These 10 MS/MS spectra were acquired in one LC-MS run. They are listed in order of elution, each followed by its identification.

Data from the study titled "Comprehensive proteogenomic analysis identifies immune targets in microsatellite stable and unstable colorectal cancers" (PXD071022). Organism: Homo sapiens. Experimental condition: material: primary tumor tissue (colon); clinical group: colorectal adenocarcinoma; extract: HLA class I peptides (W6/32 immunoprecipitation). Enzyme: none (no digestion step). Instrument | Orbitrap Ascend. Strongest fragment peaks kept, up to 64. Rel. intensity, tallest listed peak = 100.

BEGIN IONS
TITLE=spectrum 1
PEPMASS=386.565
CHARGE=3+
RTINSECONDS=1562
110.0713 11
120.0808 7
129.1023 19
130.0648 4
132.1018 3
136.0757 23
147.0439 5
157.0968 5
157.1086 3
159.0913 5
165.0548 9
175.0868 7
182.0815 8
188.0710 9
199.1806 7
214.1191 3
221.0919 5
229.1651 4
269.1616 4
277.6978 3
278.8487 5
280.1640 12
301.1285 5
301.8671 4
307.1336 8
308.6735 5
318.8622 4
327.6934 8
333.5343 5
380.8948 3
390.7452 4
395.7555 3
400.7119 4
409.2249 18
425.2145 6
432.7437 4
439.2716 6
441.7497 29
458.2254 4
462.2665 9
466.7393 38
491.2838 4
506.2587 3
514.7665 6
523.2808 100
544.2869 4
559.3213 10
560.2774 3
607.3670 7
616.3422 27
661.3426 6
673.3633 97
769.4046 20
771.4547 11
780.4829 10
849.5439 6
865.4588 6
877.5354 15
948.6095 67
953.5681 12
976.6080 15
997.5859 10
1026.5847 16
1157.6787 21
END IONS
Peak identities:
182.0815 y1
277.6978 b4(2+)
780.4829 b6
390.7452 b6(2+)
877.5354 b7
439.2716 b7(2+)
976.6080 b8
849.5439 a7
948.6095 a8
1157.6787 precursor
136.0757 Y immonium
Best match: RIRKEPPVY
Certainty: high
Elemental formula: C53H88N16O13 | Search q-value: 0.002

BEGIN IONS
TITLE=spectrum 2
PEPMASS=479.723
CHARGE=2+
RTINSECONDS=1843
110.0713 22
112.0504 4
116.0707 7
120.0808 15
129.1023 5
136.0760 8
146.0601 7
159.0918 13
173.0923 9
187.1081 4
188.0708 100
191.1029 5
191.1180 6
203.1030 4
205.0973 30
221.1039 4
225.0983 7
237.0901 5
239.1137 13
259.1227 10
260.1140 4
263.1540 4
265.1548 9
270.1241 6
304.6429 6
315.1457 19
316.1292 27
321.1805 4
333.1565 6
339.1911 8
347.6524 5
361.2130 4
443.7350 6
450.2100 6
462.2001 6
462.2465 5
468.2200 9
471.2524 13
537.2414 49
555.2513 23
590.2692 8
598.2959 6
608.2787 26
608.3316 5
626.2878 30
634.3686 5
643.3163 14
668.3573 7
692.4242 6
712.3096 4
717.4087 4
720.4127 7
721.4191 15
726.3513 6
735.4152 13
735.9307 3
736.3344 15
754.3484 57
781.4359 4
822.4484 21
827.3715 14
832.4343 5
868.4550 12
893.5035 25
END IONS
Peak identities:
205.0973 y1
333.1565 y2
239.1137 b2
468.2200 b4
555.2513 b5
626.2878 b6
754.3484 b7
315.1457 y2-H2O
316.1292 y2-NH3
221.1039 b2-H2O
450.2100 b4-H2O
537.2414 b5-H2O
608.2787 b6-H2O
304.6429 b6-H2O(2+)
736.3344 b7-H2O
598.2959 a6
726.3513 a7
203.1030 internal-TT
110.0713 H immonium
159.0918 W immonium
Best match: HTTQSAQW
Certainty: very high
Elemental formula: C41H59N13O14 | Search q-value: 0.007

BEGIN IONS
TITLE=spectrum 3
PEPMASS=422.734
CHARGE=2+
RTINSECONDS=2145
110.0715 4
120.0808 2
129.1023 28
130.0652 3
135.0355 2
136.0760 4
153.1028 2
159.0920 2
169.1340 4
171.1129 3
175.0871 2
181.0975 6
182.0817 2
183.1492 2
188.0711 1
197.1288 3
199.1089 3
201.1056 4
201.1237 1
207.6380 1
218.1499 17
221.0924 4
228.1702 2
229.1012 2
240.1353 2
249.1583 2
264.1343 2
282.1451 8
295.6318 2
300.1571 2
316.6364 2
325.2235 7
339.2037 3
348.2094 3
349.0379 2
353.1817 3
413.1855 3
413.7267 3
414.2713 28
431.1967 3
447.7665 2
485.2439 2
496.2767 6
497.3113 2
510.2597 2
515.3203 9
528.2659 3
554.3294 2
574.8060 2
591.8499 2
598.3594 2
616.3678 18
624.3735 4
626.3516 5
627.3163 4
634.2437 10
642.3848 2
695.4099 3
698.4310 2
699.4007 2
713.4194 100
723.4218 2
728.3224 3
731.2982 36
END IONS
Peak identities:
218.1499 y2
414.2713 y4
207.6380 y4(2+)
515.3203 y5
616.3678 y6
713.4194 y7
229.1012 b2
431.1967 b4
627.3163 b6
201.1237 y2-NH3
497.3113 y5-H2O
249.1583 y5-H2O(2+)
598.3594 y6-H2O
695.4099 y7-H2O
348.2094 y7-H2O(2+)
413.1855 b4-H2O
201.1056 a2
413.7267 precursor-H2O(2+)
169.1340 internal-PV-CO
171.1129 internal-PT-CO
181.0975 internal-PT-H2O
197.1288 internal-PV
199.1089 internal-PT
228.1702 internal-VK
282.1451 internal-PTT-H2O
300.1571 internal-PTT
325.2235 internal-PVK
496.2767 internal-PTTPV
624.3735 internal-PTTPVK
Best match: MPTTPVKA
Certainty: very high
Elemental formula: C37H65N9O11S | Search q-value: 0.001

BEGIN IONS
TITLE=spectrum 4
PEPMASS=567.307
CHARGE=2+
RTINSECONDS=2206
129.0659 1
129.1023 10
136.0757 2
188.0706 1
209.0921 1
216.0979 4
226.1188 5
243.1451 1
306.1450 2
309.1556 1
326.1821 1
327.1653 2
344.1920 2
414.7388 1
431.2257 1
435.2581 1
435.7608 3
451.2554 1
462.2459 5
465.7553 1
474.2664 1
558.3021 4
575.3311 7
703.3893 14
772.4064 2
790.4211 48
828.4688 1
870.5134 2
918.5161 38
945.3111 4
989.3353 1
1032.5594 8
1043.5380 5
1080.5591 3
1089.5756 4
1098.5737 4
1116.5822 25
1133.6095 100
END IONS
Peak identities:
306.1450 y2
462.2459 y3
575.3311 y4
703.3893 y5
790.4211 y6
918.5161 y7
1032.5594 y8
216.0979 b2
344.1920 b3
431.2257 b4
828.4688 b7
414.7388 b7(2+)
772.4064 y6-H2O
326.1821 b3-H2O
327.1653 b3-NH3
558.3021 precursor-H2O(2+)
1133.6095 precursor
243.1451 internal-NK
Best match: TNKSQIRTW
Certainty: very high
Elemental formula: C49H80N16O15 | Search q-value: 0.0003

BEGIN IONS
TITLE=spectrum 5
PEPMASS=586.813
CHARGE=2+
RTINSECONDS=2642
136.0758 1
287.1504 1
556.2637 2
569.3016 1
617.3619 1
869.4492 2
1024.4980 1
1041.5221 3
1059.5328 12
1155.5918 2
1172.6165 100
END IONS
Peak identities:
617.3619 y5
869.4492 y7
556.2637 b4
1041.5221 b8
287.1504 b2-NH3
1024.4980 b8-NH3
1172.6165 precursor
Best match: FRHDRSLEL
Certainty: high
Elemental formula: C51H81N17O15 | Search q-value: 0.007

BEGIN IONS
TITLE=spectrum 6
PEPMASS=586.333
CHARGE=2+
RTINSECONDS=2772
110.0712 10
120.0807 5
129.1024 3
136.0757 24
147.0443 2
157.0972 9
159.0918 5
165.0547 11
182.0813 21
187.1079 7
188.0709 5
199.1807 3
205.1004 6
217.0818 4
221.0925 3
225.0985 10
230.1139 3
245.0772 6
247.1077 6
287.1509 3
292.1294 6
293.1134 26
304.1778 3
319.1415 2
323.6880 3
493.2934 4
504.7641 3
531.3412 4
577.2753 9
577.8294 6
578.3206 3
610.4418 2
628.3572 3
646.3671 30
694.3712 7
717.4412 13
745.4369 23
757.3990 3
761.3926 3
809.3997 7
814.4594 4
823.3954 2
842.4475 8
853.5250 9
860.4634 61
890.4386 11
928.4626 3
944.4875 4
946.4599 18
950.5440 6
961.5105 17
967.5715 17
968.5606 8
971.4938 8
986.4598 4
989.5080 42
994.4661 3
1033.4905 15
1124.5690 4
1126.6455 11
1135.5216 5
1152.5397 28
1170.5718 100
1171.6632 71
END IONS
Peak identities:
205.1004 y1
319.1415 y2
610.4418 b5
853.5250 b7
967.5715 b8
928.4626 y7-NH3
950.5440 b8-NH3
199.1807 a2
1171.6632 precursor
159.0918 W immonium
Best match: LIRKVNENW
Certainty: high
Elemental formula: C53H86N16O14 | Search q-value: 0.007
Probable second peptide in the scan: FRKVDVDEY (2+, m/z 585.79): y1 182.0813, b2 304.1778, b4 531.3412, b5 646.3671, b6 745.4369, b7 860.4634, b8 989.5080

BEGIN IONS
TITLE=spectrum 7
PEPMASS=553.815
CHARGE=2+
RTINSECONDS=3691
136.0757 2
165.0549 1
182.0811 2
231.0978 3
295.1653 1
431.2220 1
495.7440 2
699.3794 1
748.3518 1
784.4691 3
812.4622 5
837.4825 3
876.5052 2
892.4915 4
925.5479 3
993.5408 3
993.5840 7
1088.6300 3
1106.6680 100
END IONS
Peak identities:
182.0811 y1
295.1653 y2
892.4915 y7
993.5408 y8
699.3794 b6
812.4622 b7
925.5479 b8
784.4691 a7
136.0757 Y immonium
Best match: LTEQRALLY
Certainty: high
Elemental formula: C50H83N13O15 | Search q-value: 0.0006

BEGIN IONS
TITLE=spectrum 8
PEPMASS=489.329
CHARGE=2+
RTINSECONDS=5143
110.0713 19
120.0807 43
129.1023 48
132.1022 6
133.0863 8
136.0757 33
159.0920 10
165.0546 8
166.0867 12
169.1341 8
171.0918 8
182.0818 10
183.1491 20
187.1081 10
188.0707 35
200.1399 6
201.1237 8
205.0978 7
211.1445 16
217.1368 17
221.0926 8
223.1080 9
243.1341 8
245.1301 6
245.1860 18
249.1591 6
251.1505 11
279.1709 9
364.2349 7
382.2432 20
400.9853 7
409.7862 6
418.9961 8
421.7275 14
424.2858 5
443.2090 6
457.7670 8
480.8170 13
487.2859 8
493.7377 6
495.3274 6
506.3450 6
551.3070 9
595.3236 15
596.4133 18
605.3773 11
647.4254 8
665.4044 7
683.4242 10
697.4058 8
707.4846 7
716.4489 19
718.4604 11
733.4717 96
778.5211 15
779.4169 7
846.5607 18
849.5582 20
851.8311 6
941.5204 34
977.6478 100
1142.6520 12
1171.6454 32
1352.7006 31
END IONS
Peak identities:
132.1022 y1
245.1860 y2
382.2432 y3
495.3274 y4
707.4846 y6
778.5211 y7
849.5582 y8
200.1399 b2
596.4133 b6
733.4717 b7
846.5607 b8
364.2349 y3-H2O
716.4489 b7-NH3
480.8170 precursor-NH3(2+)
977.6478 precursor
110.0713 H immonium
Best match: KAAVLLHLL
Certainty: very high
Elemental formula: C47H84N12O10 | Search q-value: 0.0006

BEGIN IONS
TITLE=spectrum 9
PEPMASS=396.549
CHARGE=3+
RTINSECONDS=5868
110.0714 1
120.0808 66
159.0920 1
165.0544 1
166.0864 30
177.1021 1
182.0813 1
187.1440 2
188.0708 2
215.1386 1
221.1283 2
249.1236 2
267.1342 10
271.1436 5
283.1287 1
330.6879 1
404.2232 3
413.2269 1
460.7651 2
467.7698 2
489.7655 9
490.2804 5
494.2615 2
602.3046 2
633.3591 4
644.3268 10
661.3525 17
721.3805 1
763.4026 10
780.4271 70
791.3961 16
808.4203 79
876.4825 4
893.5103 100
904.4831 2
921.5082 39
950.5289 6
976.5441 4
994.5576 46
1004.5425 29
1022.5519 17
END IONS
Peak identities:
166.0864 y1
267.1342 y2
661.3525 b6
808.4203 b7
921.5082 b8
1022.5519 b9
249.1236 y2-H2O
644.3268 b6-NH3
791.3961 b7-NH3
904.4831 b8-NH3
1004.5425 b9-H2O
633.3591 a6
780.4271 a7
893.5103 a8
994.5576 a9
187.1440 internal-IT-CO
215.1386 internal-IT
120.0808 F immonium
Best match: RSRGFGFITF
Certainty: high
Elemental formula: C56H82N16O13 | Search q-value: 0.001

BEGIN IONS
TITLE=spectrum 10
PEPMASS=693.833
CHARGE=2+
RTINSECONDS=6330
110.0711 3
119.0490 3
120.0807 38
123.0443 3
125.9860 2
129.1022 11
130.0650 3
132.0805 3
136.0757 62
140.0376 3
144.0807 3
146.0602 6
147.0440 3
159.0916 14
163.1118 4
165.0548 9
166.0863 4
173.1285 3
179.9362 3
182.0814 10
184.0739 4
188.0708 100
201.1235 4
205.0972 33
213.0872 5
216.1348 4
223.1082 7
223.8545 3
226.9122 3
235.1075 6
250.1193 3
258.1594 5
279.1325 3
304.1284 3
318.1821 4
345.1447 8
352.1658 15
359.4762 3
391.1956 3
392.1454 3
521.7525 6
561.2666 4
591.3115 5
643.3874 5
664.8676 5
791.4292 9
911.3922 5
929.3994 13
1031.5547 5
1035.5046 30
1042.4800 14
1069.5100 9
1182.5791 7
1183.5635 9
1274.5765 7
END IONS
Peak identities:
205.0972 y1
352.1658 y2
911.3922 y7
201.1235 b2
591.3115 b5
791.4292 b7
1035.5046 b9
1182.5791 b10
173.1285 a2
391.1956 internal-KFD
392.1454 internal-EDF
120.0807 F immonium
159.0916 W immonium
Best match: ISKFDTVEDFW
Certainty: very high
Elemental formula: C66H91N13O20 | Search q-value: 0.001